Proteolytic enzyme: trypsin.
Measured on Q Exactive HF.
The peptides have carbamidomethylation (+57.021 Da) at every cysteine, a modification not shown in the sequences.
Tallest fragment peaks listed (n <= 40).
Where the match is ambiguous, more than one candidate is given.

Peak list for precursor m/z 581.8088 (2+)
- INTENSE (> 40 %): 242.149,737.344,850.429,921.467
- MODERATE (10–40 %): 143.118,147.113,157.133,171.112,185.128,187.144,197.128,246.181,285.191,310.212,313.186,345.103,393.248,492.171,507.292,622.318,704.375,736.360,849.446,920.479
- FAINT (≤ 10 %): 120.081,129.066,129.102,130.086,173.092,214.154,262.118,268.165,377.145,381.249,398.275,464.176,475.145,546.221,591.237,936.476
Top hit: AGIALN(deam)DNFVK
P(correct): 0.98
Monoisotopic mass: 1161.6030 Da; Matched intensity: 79%; Bond coverage: 9 of 10; Observed mass: 1161.603 Da
Ion assignments:
m/z 147.113: y1
m/z 246.181: y2
m/z 393.248: y3
m/z 507.292: y4
m/z 622.318: y5
m/z 737.344: y6
m/z 850.429: y7
m/z 921.467: y8
m/z 129.066: b2
m/z 242.149: b3
m/z 313.186: b4
m/z 129.102: y1-H2O
m/z 130.086: y1-NH3
m/z 214.154: a3
m/z 285.191: a4
m/z 143.118: internal-GI-CO
m/z 157.133: internal-IA-CO
m/z 171.112: internal-GI
m/z 185.128: internal-IA
m/z 262.118: internal-NF
m/z 345.103: internal-N(deam)DN
m/z 377.145: internal-DNF
m/z 492.171: internal-N(deam)DNF
m/z 120.081: F immonium